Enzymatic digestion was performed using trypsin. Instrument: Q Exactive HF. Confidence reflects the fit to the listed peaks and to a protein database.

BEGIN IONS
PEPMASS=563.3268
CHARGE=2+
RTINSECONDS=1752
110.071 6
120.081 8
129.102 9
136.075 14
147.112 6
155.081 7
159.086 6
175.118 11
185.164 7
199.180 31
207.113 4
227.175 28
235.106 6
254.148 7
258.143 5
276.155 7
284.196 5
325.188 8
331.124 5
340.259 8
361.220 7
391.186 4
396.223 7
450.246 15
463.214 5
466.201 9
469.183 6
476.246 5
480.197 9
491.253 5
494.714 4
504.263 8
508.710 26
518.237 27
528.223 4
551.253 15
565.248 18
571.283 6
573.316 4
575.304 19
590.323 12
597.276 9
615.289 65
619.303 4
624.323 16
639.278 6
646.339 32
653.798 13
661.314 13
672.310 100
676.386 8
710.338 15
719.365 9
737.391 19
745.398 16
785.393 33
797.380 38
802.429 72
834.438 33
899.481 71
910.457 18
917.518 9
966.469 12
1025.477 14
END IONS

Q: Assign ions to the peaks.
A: 147.112 = y1+, 276.155 = y2+, 391.186 = y3+, 504.263 = y4+, 575.304 = y5+, 646.339 = y6+, 802.429 = y8+, 899.481 = y9+, 450.246 = y9++, 227.175 = b2+, 129.102 = y1-H2O+, 258.143 = y2-H2O+, 199.180 = a2+, 254.148 = int. PGV, 325.188 = int. PGVA, 396.223 = int. PGVAA

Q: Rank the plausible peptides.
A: ILPGVAALDEK
Conf.: firm
Other contenders: none close
Likely also present: LILIGPPGC(cam)GK [z=2] - 340.259 = b3+, 518.237 = y5+, 615.289 = y6+, 672.310 = y7+, 785.393 = y8+